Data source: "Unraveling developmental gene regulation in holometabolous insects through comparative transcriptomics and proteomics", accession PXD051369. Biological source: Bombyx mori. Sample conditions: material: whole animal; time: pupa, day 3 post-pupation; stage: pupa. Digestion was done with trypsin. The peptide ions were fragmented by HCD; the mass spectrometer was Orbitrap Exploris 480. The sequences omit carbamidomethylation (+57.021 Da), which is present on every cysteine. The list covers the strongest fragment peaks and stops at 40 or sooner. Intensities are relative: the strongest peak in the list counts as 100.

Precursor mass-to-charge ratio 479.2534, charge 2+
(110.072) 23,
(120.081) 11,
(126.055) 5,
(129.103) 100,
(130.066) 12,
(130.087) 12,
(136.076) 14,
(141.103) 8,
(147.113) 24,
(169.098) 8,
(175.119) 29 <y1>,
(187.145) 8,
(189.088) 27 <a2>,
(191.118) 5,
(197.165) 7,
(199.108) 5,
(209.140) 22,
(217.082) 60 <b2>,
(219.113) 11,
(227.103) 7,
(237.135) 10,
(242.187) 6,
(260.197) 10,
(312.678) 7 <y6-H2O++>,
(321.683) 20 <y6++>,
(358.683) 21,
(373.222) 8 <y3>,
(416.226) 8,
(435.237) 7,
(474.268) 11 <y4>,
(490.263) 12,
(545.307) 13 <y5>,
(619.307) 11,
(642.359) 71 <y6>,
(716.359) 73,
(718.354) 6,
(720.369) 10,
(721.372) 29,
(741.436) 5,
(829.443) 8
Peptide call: SEVPATPTR [99%]
Precursor error: -0.5 ppm
Cleavages seen: 6 of 8
Source protein: Uncharacterized protein (A0A8R2HTL0)
Organism: Bombyx mori
Order not fixed by the main ion series: S1-E2, P7-T8
Probable second peptide in the scan: KLPEVSER [z=2] - 242.187 = b2; 490.263 = y4; 619.307 = y5; 716.359 = y6; 829.443 = y7